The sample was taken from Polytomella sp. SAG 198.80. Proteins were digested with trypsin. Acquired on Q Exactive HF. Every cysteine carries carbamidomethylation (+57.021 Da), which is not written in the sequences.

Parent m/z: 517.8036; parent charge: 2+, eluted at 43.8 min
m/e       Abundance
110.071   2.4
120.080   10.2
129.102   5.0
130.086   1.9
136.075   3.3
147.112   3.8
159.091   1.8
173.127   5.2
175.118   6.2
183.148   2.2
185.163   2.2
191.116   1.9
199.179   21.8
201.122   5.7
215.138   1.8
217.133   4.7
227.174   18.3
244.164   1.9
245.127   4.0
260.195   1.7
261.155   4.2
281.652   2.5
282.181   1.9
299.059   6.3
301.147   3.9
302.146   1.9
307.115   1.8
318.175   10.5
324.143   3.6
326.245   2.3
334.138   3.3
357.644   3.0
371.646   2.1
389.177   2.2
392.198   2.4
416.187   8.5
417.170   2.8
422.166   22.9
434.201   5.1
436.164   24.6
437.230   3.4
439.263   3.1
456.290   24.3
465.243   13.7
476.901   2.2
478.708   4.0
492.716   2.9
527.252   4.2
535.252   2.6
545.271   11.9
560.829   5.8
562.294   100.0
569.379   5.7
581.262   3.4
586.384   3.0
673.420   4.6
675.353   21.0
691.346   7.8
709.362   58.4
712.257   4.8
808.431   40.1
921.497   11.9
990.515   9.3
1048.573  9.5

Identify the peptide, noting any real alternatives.
ILVFPFGNK, 0.99

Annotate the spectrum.
120.080 imm. F, 129.102 y1-H2O, 130.086 y1-NH3, 147.112 y1, 199.179 a2, 217.133 internal FP-CO, 227.174 b2, 245.127 internal FP, 261.155 y2, 281.652 y5++, 301.147 y3-NH3, 302.146 internal PFG, 318.175 y3, 326.245 b3, 392.198 internal FPF, 416.187 internal PFGN, 465.243 y4, 545.271 y5-NH3, 562.294 y5, 709.362 y6, 808.431 y7